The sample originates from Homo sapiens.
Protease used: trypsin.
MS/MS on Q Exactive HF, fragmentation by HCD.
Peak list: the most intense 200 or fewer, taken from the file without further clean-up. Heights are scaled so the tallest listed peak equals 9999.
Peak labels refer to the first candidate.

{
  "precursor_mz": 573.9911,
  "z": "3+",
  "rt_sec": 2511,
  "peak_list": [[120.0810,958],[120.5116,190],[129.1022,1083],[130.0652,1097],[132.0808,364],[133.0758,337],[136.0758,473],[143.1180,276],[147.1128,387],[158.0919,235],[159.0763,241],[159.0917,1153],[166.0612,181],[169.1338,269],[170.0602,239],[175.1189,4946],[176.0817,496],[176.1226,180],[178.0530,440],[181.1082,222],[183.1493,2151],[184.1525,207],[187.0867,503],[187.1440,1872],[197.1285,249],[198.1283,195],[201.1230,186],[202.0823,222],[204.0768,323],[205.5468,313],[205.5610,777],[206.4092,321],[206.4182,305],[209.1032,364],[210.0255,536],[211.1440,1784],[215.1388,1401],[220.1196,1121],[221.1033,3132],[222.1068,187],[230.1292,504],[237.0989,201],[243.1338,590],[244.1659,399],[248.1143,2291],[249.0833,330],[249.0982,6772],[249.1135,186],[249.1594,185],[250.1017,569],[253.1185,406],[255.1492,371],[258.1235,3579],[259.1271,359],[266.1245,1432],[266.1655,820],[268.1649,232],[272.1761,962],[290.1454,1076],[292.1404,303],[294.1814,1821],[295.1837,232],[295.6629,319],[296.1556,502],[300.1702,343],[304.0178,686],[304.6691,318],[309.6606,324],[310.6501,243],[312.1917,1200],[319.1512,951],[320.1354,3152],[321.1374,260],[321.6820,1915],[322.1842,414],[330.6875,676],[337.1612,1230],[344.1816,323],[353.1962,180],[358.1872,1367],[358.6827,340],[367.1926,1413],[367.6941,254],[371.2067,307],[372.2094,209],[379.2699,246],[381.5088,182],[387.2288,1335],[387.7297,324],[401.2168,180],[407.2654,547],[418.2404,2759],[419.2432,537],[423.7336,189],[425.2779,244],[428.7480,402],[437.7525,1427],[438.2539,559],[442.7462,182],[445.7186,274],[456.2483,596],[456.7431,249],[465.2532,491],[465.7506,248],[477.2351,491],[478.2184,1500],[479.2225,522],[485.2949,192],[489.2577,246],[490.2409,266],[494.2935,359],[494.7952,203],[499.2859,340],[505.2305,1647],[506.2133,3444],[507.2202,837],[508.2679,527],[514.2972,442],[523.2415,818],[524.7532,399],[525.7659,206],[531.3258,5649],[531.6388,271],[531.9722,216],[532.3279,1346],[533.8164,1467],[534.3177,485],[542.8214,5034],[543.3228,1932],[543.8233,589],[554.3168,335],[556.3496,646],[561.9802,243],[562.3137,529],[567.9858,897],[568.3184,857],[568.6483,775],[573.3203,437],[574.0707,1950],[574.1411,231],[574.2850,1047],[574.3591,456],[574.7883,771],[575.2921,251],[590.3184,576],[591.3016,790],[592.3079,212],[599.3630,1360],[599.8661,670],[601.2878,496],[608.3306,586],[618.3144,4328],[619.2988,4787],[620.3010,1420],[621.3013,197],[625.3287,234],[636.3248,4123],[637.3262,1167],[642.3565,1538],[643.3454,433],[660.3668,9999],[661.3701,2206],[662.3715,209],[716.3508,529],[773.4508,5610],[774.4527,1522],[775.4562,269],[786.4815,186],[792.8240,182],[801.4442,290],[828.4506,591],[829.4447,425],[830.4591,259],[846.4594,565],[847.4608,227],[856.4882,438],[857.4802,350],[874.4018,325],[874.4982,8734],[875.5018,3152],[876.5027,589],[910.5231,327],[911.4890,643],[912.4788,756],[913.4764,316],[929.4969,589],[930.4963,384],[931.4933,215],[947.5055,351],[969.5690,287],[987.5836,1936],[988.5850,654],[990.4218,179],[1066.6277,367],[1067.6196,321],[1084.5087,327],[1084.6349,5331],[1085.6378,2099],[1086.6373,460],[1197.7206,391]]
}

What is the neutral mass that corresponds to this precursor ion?
Subtract 1.00728 from the m/z and multiply the result by 3: 1718.951 Da.

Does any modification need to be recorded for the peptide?
The answer is no.

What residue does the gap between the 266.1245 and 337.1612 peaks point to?
Peak-to-peak difference 71.0367; matches alanine (A), residue mass 71.0371.

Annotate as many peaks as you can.
- 175.12: y1
- 290.15: y2
- 418.24: y3
- 531.33: y4
- 266.17: y4++
- 660.37: y5
- 330.69: y5++
- 773.45: y6
- 387.23: y6++
- 874.50: y7
- 437.75: y7++
- 987.58: y8
- 494.29: y8++
- 1084.63: y9
- 542.82: y9++
- 1197.72: y10
- 599.36: y10++
- 266.12: b2
- 337.16: b3
- 523.24: b4
- 636.32: b5
- 367.19: b6++
- 846.46: b7
- 423.73: b7++
- 947.51: b8
- 158.09: y1-NH3
- 401.22: y3-NH3
- 514.30: y4-NH3
- 642.36: y5-H2O
- 643.35: y5-NH3
- 321.68: y5-H2O++
- 856.49: y7-H2O
- 428.75: y7-H2O++
- 969.57: y8-H2O
- 1066.63: y9-H2O
- 533.82: y9-H2O++
- 248.11: b2-H2O
- 249.10: b2-NH3
- 319.15: b3-H2O
- 320.14: b3-NH3
- 505.23: b4-H2O
- 506.21: b4-NH3
- 253.12: b4-H2O++
- 618.31: b5-H2O
- 619.30: b5-NH3
- 309.66: b5-H2O++
- 716.35: b6-NH3
- 358.19: b6-H2O++
- 358.68: b6-NH3++
- 828.45: b7-H2O
- 929.50: b8-H2O
- 465.25: b8-H2O++
- 608.33: a5
- 567.99: parent-H2O+++
- 181.11: int(HA-CO)
- 183.15: int(LP-CO)
- 187.14: int(LT-CO)
- 197.13: int(LT-H2O)
- 209.10: int(HA)
- 211.14: int(LP)
- 215.14: int(LT)
- 230.13: int(AW-CO)
- 243.13: int(IE)
- 258.12: int(AW)
- 272.18: int(WL-CO)
- 294.18: int(PLT-H2O)
- 300.17: int(WL)
- 312.19: int(PLT)
- 344.18: int(TIE)
- 371.21: int(AWL)
- 425.28: int(LPLT)
- 508.27: int(HAWL)
- 554.32: int(PLTIE)
- 159.09: imm W
- 176.12: y1 iso1
- 184.15: int(LP-CO) iso1
- 250.10: b2-NH3 iso1
- 259.13: int(AW) iso1
- 295.18: int(PLT-H2O) iso1
- 321.14: b3-NH3 iso1
- 322.18: y5-H2O++ iso1
- 367.69: b6++ iso1
- 387.73: y6++ iso1
- 419.24: y3 iso1
- 438.25: y7++ iso1
- 465.75: b8-H2O++ iso1
- 494.80: y8++ iso1
- 507.22: b4-NH3 iso1
- 532.33: y4 iso1
- 534.32: y9-H2O++ iso1
- 543.32: y9++ iso1
- 543.82: y9++ iso2
- 568.32: parent-H2O+++ iso1
- 568.65: parent-H2O+++ iso2
- 599.87: y10++ iso1
- 620.30: b5-NH3 iso1
- 621.30: b5-NH3 iso2
- 637.33: b5 iso1
- 661.37: y5 iso1
- 662.37: y5 iso2
- 774.45: y6 iso1
- 775.46: y6 iso2
- 847.46: b7 iso1
- 875.50: y7 iso1
- 876.50: y7 iso2
- 930.50: b8-H2O iso1
- 931.49: b8-H2O iso2
- 988.59: y8 iso1
- 1085.64: y9 iso1
- 1086.64: y9 iso2

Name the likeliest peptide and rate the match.
QHAWLPLTIEIKDR
Reliability: 0.99

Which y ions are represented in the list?
y1, y2, y3, y4, y5, y6, y7, y8, y9 and y10.